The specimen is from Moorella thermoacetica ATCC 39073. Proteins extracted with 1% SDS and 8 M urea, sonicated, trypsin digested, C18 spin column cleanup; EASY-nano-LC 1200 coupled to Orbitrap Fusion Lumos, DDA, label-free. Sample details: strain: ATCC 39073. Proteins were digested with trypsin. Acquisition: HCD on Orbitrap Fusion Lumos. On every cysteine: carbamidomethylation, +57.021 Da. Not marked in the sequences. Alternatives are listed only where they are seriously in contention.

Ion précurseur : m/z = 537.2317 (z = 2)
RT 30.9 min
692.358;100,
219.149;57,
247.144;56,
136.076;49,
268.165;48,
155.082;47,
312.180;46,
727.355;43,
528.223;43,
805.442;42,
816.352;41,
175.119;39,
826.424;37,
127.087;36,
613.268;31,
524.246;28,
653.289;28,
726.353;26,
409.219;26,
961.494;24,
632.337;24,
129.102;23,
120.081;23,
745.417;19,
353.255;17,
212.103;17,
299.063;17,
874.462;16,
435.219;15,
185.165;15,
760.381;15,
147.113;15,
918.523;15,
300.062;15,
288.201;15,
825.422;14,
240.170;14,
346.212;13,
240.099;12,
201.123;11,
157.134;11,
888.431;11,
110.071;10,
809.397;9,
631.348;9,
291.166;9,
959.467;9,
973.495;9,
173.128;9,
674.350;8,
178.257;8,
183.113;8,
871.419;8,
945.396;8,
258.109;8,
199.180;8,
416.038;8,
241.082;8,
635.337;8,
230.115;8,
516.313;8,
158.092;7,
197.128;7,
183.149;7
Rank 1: QEYEDSFR
Match probability: 99%
Mods: none | Formula: C46H64N12O18 | Calculated monoisotopic mass: 1072.4462 Da | Precursor mass error: +2.5 ppm | Cleavages seen: 6 of 7 | Stretches of unproven order: S6-F7
Fragment ions:
692.358;100 "?",
219.149;57 "?",
247.144;56 "?",
136.076;49 "imm Y",
268.165;48 "?",
155.082;47 "?",
312.180;46 "?",
727.355;43 "?",
528.223;43 "prec-H2O²⁺",
805.442;42 "?",
816.352;41 "y6",
175.119;39 "y1",
826.424;37 "?",
127.087;36 "?",
613.268;31 "?",
524.246;28 "y4",
653.289;28 "y5",
726.353;26 "?",
409.219;26 "y3",
961.494;24 "?",
632.337;24 "?",
129.102;23 "?",
120.081;23 "imm F",
745.417;19 "?",
353.255;17 "?",
212.103;17 "?",
299.063;17 "?",
874.462;16 "?",
435.219;15 "?",
185.165;15 "?",
760.381;15 "?",
147.113;15 "?",
918.523;15 "?",
300.062;15 "?",
288.201;15 "?",
825.422;14 "?",
240.170;14 "?",
346.212;13 "?",
240.099;12 "b2-H2O",
201.123;11 "?",
157.134;11 "?",
888.431;11 "?",
110.071;10 "?",
809.397;9 "?",
631.348;9 "?",
291.166;9 "?",
959.467;9 "?",
973.495;9 "?",
173.128;9 "?",
674.350;8 "?",
178.257;8 "?",
183.113;8 "?",
871.419;8 "?",
945.396;8 "y7",
258.109;8 "b2",
199.180;8 "?",
416.038;8 "?",
241.082;8 "b2-NH3",
635.337;8 "?",
230.115;8 "a2",
516.313;8 "?",
158.092;7 "y1-NH3",
197.128;7 "?",
183.149;7 "?"
Likely co-fragmented peptide: GPLIGVTGSSGK/2 at m/z 536.80, with 147.113 (y1) | 155.082 (b2) | 268.165 (b3) | 291.166 (y3) | 435.219 (y5) | 635.337 (y7) | 692.358 (y8) | 805.442 (y9) | 918.523 (y10)